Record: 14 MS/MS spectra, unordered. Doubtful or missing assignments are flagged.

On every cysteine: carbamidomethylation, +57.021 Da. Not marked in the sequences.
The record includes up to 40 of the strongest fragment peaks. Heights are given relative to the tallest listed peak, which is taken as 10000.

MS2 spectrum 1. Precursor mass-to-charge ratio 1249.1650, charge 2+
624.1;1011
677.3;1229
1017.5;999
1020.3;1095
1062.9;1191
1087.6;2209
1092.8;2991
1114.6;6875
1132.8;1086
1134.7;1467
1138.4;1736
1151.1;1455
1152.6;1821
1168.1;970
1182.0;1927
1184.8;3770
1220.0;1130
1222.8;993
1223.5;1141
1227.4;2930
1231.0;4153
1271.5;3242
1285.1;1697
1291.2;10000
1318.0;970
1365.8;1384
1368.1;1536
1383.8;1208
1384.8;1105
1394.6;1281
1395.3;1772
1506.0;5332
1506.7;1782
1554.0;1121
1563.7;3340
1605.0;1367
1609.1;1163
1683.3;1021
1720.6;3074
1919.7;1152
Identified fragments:
m/z 1114.6: y10
m/z 1506.0: y13
m/z 1365.8: b13-H2O
m/z 1605.0: y14
m/z 1383.8: b13
m/z 1384.8: b13 M+1
m/z 1017.5: y9
Proposed sequence: GVQPLLDAVVDYLPSPIDLPTM[Oxidation]K, probability 0.60

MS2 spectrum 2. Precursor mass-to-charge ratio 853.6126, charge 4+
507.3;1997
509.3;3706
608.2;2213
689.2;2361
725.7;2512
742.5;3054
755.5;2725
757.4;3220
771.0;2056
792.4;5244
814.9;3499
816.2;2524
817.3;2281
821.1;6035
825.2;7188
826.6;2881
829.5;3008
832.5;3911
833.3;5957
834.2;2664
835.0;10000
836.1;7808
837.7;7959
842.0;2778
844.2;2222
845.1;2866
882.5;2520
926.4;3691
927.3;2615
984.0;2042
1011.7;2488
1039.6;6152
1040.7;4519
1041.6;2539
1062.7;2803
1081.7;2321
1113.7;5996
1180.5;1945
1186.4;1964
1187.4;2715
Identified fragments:
m/z 1113.7: y20(2+)
m/z 926.4: b9
m/z 829.5: y22(3+)
m/z 1187.4: y21(2+)
m/z 927.3: b9 M+1
m/z 1011.7: y18(2+)
m/z 1186.4: b11
Proposed sequence: HAEDDDGGELM[Oxidation]FGGM[Oxidation]DSNHFTGTHTYVPVSR, probability 0.60

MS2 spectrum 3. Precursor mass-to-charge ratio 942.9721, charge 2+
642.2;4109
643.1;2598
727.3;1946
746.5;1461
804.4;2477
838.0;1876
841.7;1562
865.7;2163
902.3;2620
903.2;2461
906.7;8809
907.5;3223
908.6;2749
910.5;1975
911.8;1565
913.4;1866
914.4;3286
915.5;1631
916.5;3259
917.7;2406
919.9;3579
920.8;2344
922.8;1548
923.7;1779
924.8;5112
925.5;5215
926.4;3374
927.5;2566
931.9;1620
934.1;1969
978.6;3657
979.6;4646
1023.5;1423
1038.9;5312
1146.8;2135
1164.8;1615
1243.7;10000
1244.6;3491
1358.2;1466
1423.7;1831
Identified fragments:
m/z 1243.7: y13
m/z 642.2: b5
m/z 1244.6: y13 M+1
m/z 1146.8: y12
m/z 934.1: p-H2O(2+)
m/z 841.7: b16(2+)
Proposed sequence: FLDEHPGGDEVLLSATGK, probability 0.60

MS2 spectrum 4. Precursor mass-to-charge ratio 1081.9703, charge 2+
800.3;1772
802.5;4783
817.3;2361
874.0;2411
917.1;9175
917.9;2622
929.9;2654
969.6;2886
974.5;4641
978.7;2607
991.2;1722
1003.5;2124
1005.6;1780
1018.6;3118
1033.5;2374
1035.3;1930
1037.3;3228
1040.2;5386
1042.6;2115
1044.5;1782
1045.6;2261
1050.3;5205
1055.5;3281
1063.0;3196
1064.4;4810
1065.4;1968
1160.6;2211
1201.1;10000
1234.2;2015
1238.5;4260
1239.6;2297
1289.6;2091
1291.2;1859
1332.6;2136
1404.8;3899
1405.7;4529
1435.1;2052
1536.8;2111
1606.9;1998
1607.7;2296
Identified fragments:
m/z 917.1: y16(2+)
m/z 1404.8: y12
m/z 817.3: y7
m/z 1607.7: y14 M+1
m/z 1045.6: y9
m/z 1160.6: y10
m/z 1003.5: b9
m/z 1289.6: y11
m/z 1606.9: y14
m/z 800.3: y7-NH3
Proposed sequence: SENPEAMDEDEVDEIAEIK, probability 0.90

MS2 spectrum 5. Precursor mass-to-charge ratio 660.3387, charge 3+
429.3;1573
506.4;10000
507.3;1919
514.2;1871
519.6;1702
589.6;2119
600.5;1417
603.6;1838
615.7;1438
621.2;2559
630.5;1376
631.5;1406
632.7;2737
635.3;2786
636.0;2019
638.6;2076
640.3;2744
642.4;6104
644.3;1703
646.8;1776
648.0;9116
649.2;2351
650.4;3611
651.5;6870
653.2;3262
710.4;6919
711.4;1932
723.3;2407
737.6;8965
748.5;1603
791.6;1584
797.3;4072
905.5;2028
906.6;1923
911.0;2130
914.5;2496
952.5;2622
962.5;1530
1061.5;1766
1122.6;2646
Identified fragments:
m/z 506.4: y4
m/z 737.6: b14(2+)
m/z 710.4: y6
m/z 797.3: y14(2+)
m/z 653.2: y5
m/z 635.3: b12(2+) or y5-H2O
m/z 1122.6: b11
m/z 952.5: b9
m/z 914.5: y8
m/z 911.0: y16(2+)
m/z 711.4: y6 M+1
m/z 507.3: y4 M+1
m/z 514.2: y9(2+)
m/z 429.3: y7(2+)
Proposed sequence: ASDLDITHVLGFGFPAYR, probability 0.99

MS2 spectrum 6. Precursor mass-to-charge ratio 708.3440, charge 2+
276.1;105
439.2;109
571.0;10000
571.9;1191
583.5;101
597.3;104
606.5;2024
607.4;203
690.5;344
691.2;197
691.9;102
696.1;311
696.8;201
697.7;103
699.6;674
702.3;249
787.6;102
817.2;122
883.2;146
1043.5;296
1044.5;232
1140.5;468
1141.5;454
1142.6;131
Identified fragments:
m/z 571.0: y10(2+)
m/z 606.5: y11(2+)
m/z 1140.5: y10
m/z 1043.5: y9
m/z 702.3: y6
m/z 1044.5: y9 M+1
m/z 276.1: b3
Proposed sequence: GFAPPEDPISTER, probability 0.90

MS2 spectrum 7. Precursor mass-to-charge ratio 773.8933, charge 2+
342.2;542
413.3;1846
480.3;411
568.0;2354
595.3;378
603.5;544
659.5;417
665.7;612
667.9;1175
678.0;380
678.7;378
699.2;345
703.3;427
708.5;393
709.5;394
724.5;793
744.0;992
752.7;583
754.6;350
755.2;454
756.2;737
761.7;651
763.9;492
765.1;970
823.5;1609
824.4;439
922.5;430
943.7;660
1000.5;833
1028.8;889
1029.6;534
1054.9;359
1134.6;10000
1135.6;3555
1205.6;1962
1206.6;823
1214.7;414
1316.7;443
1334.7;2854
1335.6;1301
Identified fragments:
m/z 1134.6: y9
m/z 1135.6: y9 M+1
m/z 1334.7: y11
m/z 568.0: y9(2+)
m/z 1205.6: y10
m/z 413.3: b4
m/z 823.5: y6
m/z 1335.6: y11 M+1
m/z 667.9: y11(2+)
m/z 765.1: p-H2O(2+)
m/z 1206.6: y10 M+1
m/z 724.5: b7
m/z 603.5: y10(2+)
m/z 342.2: b3
m/z 1316.7: y11-H2O
m/z 824.4: y6 M+1
m/z 922.5: y7
m/z 1214.7: b11
m/z 480.3: y3
m/z 708.5: y5
m/z 595.3: y4
Proposed sequence: LVEAPDVDLDFWK, probability 0.99

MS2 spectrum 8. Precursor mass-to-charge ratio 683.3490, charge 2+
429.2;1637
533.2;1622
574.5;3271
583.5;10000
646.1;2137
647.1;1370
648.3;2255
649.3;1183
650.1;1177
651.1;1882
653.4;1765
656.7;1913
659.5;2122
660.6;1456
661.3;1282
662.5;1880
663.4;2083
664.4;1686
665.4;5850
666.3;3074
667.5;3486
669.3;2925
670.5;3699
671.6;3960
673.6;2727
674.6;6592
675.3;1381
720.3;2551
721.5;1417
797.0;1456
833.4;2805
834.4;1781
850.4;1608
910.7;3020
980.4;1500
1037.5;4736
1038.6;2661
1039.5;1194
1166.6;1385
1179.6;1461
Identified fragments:
m/z 583.5: y10(2+)
m/z 674.6: p-H2O(2+)
m/z 1037.5: y9
m/z 833.4: y7
m/z 1038.6: y9 M+1
m/z 720.3: y6
m/z 834.4: y7 M+1
m/z 533.2: b5
m/z 980.4: y8
m/z 721.5: y6 M+1
Proposed sequence: SLQGFIDSLEEK, probability 0.90

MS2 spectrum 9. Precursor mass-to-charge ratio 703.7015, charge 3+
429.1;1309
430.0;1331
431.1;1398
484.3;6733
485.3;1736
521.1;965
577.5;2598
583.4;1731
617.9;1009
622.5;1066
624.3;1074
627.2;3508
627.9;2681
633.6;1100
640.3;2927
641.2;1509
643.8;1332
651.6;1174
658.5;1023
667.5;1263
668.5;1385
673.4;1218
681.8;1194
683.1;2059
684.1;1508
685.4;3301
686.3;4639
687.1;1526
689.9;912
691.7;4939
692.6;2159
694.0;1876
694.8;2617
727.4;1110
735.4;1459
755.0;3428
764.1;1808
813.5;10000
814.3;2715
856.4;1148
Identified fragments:
m/z 813.5: b16(2+)
m/z 484.3: y4
m/z 691.7: b13(2+)
m/z 627.2: b12(2+)
m/z 755.0: b15-H2O(2+)
m/z 640.3: y6
m/z 764.1: b15(2+)
m/z 485.3: y4 M+1
m/z 583.4: y5
m/z 641.2: y6 M+1
m/z 735.4: b14(2+)
m/z 856.4: y8
m/z 727.4: y7
m/z 521.1: b10(2+)
Proposed sequence: TM[Oxidation]AISDYATALVESGVPVIR, probability 0.90

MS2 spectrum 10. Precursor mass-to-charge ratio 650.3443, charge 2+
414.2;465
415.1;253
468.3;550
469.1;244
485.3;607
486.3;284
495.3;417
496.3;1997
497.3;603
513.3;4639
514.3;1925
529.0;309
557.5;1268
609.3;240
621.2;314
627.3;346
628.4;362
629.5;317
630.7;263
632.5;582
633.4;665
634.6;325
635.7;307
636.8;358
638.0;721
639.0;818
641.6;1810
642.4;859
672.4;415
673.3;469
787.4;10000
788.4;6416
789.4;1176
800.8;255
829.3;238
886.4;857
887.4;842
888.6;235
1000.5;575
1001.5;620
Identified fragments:
m/z 787.4: y7
m/z 788.4: y7 M+1
m/z 513.3: b5
m/z 496.3: b5-NH3
m/z 514.3: b5 M+1
m/z 641.6: p-H2O(2+)
m/z 557.5: y10(2+)
m/z 886.4: y8
m/z 485.3: a5
m/z 497.3: b5-NH3 M+1
m/z 1000.5: y9
m/z 673.3: y6-NH3
m/z 414.2: b4
m/z 495.3: b5-H2O
m/z 672.4: y6-H2O
Proposed sequence: ADLNVPLDDSLK, probability 0.90

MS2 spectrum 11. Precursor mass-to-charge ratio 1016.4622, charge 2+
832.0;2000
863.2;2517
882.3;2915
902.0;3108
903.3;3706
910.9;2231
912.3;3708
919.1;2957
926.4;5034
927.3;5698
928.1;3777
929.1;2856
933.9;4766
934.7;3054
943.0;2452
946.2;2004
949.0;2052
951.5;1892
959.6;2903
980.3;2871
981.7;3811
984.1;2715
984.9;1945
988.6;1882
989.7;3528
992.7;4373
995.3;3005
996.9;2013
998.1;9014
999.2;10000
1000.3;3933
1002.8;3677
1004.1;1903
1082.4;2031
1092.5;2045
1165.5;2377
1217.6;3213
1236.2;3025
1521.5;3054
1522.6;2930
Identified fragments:
m/z 1521.5: y12
m/z 1522.6: y12 M+1
m/z 882.3: y7
m/z 959.6: y16(2+)
m/z 910.9: y15(2+)
m/z 1082.4: y9
Proposed sequence: NPSLVYEM[Oxidation]AEEMAQTFR, probability 0.90

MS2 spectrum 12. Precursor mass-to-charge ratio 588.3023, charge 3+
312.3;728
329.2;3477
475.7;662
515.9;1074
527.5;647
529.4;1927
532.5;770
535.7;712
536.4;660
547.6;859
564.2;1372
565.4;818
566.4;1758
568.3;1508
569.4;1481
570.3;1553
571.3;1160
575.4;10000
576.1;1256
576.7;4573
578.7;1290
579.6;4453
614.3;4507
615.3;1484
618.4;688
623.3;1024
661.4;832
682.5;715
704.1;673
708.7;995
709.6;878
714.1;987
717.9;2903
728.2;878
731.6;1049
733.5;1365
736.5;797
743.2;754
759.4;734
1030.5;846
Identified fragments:
m/z 575.4: y11(2+)
m/z 614.3: b5
m/z 329.2: y3
m/z 717.9: b13(2+)
m/z 529.4: y5
m/z 566.4: y11-H2O(2+)
m/z 615.3: b5 M+1
m/z 733.5: y7
m/z 515.9: b9(2+)
m/z 1030.5: b9
m/z 661.4: b12(2+)
m/z 312.3: y3-NH3
Proposed sequence: KEWGIPGDFFGSLPGR, probability 0.90

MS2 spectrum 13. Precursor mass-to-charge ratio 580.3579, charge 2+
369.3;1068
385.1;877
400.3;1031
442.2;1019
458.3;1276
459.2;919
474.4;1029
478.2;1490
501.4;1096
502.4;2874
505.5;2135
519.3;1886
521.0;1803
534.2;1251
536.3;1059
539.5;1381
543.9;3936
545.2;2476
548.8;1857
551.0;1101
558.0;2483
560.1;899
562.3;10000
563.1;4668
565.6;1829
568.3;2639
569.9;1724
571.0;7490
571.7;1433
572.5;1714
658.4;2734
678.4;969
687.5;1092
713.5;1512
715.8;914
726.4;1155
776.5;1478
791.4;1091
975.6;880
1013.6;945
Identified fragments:
m/z 571.0: p-H2O(2+)
m/z 478.2: y4
m/z 791.4: y7
m/z 369.3: b4
m/z 678.4: y6
m/z 1013.6: b10
m/z 975.6: y9
Proposed sequence: ALLALAEAFLK, probability 0.99

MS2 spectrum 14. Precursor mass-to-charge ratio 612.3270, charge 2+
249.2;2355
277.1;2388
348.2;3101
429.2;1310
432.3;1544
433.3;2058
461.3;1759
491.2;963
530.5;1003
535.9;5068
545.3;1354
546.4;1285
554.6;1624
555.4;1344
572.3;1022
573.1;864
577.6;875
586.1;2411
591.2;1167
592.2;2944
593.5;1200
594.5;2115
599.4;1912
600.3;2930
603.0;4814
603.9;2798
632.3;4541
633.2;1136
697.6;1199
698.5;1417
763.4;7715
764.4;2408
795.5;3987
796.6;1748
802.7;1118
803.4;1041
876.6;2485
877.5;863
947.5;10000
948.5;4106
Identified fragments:
m/z 947.5: y8
m/z 763.4: y6
m/z 603.0: p-H2O(2+)
m/z 632.3: y5
m/z 948.5: y8 M+1
m/z 348.2: b3
m/z 592.2: b5
m/z 876.6: y7
m/z 764.4: y6 M+1
m/z 277.1: b2
m/z 249.2: a2
m/z 433.3: a4
m/z 461.3: b4
m/z 432.3: y3
m/z 545.3: y4
m/z 633.2: y5 M+1
m/z 877.5: y7 M+1
Proposed sequence: YIAIMSLQER, probability 0.99

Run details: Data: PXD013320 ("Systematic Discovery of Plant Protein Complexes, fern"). The sample was sourced from Ceratopteris richardii. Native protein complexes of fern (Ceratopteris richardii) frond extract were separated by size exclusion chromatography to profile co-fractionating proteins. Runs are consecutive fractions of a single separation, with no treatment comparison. Protease for the digest: trypsin. Spectra were acquired on Orbitrap Fusion. Low-resolution MS/MS; allow 0.5 m/z on fragment masses.